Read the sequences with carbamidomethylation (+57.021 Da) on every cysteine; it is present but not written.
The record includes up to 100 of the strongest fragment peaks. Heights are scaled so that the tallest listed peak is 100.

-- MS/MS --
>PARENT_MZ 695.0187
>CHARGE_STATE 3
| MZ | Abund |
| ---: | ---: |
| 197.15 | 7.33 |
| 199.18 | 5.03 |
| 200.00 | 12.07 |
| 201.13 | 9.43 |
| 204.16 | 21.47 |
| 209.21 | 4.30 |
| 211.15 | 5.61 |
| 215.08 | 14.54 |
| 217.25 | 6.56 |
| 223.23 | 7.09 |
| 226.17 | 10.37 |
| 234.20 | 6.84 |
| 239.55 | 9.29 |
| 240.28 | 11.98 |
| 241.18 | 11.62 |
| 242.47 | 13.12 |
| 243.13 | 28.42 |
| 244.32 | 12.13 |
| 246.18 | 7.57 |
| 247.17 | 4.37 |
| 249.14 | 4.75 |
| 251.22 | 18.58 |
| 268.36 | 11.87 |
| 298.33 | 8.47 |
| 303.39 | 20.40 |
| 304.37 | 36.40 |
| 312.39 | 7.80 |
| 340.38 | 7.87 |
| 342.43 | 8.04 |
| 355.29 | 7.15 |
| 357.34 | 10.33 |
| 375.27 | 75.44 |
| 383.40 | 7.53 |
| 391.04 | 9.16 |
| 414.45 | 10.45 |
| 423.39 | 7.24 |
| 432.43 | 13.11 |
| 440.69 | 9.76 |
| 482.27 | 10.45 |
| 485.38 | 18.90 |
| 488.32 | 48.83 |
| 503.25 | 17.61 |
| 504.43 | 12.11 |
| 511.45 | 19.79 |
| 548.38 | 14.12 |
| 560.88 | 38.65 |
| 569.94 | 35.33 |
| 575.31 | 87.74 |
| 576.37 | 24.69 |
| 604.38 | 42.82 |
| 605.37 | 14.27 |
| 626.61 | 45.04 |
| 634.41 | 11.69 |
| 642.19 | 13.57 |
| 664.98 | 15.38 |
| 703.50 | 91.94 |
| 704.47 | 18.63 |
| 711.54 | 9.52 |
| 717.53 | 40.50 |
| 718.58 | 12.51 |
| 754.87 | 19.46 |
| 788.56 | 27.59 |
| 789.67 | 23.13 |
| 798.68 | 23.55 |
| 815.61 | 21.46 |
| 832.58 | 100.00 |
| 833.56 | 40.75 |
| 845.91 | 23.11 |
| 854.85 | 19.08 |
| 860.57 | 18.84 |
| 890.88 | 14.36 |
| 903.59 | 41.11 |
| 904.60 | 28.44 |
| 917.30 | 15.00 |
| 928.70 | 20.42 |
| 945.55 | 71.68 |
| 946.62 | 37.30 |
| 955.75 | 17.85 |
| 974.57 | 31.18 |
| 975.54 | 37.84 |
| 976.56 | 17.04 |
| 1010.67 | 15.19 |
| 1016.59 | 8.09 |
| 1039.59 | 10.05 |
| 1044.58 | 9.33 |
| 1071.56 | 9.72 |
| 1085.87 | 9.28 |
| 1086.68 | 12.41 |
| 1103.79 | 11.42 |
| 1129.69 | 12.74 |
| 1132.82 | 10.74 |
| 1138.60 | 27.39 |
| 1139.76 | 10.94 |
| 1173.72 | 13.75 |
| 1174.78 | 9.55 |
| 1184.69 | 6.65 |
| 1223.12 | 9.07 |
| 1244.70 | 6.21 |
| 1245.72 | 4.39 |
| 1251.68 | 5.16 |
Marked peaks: y2 +ER at 304.37 | y3 +A at 375.27 | y4 +L at 488.32 | y5 +S at 575.31 | y6 +Q at 703.50 | y7 +E at 832.58 | y8 +L at 945.55 | y9 +V at 1044.58 | y14(2+) at 788.56 | y16(2+) +RT at 917.30 | b2 +IH at 251.22 | b3(2+) +R at 204.16 | b9 at 1039.59 | b10 +V at 1138.60 | b10(2+) at 569.94 | b11 +L at 1251.68 | b11(2+) at 626.61 | b13(2+) +EQ at 754.87 | b14(2+) +S at 798.68 | b2-NH3 at 234.20 | b9-H2O(2+) at 511.45 | b10-H2O(2+) at 560.88 | a2 at 223.23 | y5 iso1 at 576.37 | y6 iso1 at 704.47 | y7 iso1 at 833.56 | y8 iso1 at 946.62 | b10 iso1 at 1139.76
Likeliest peptide: IHRTEEGESVLEQSLAER (99%)
Formula: C86H143N27O33
Theoretical neutral mass: 2082.0342 Da
Error: +0.1 ppm
Measured neutral mass: 2082.034 Da
Order not shown by the fragments: I1-H2, E5-S9, E17-R18

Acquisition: The biological source of the sample is Gallus gallus. The study uses SILAC-based quantitative proteomics to characterise the protein composition of the mitotic chromosome scaffold in chicken cells. Heavy-labelled (Arg10/Lys8) and light samples are mixed and measured together, so each run holds several conditions. The digesting enzyme was trypsin. Note that the instrument was LTQ Orbitrap Velos. Low-resolution MS/MS; allow 0.5 m/z on fragment masses.